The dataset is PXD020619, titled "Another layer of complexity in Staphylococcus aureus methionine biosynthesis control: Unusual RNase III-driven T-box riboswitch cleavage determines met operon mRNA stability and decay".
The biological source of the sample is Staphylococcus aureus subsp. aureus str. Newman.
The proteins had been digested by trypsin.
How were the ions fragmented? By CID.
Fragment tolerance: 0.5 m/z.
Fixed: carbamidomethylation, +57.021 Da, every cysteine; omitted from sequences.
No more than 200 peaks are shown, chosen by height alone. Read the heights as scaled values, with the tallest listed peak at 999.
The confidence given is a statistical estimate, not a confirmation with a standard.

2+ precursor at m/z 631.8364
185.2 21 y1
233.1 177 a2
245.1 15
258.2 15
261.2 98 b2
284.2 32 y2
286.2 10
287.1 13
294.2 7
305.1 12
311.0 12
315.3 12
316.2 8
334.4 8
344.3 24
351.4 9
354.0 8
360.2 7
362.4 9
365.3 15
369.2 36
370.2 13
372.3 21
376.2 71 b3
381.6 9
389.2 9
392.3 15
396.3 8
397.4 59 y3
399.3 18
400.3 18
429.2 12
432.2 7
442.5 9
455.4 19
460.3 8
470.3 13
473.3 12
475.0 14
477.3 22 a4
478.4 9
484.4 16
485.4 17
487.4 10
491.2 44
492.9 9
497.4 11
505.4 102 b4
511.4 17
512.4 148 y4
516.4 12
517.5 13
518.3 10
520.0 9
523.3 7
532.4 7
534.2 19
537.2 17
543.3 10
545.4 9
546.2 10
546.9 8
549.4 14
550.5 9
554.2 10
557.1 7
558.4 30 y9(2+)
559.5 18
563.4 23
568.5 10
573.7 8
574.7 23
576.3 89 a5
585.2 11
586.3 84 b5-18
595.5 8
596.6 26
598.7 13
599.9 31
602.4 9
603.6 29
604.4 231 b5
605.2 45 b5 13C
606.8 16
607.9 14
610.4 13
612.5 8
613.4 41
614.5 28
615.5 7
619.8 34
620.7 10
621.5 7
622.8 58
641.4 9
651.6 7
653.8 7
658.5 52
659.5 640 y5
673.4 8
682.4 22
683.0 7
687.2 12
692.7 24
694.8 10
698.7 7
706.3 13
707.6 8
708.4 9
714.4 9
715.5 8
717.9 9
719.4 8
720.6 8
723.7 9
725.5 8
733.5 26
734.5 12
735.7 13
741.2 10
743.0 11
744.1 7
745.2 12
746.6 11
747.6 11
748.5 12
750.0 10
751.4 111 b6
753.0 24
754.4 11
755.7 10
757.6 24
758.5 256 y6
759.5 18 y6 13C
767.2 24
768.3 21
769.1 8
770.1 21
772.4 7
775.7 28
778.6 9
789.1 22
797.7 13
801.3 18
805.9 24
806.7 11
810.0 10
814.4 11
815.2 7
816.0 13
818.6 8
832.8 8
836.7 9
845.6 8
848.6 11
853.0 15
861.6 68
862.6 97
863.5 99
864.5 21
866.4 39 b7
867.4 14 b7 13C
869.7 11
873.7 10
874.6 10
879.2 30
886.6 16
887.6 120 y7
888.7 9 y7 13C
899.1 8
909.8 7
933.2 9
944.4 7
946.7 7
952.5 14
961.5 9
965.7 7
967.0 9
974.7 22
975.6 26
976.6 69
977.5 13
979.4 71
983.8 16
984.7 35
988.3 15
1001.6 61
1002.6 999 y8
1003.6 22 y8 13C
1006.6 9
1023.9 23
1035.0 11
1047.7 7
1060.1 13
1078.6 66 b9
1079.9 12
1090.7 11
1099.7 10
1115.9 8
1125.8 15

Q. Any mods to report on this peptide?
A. Yes, the peptide bears a heavy SILAC label on R10.

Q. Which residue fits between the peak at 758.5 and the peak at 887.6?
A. The spacing comes out at 129.1. That corresponds to glutamate (E), residue mass 129.0.

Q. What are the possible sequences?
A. FIDEVFDIVR(+10.01)
Confidence: very strong, 99%

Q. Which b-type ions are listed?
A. b2, b3, b4, b5, b6, b7 and b9.

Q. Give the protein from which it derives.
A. Aminopeptidase PepS (pepS, A0A0H3K9D2), residues 174 to 183.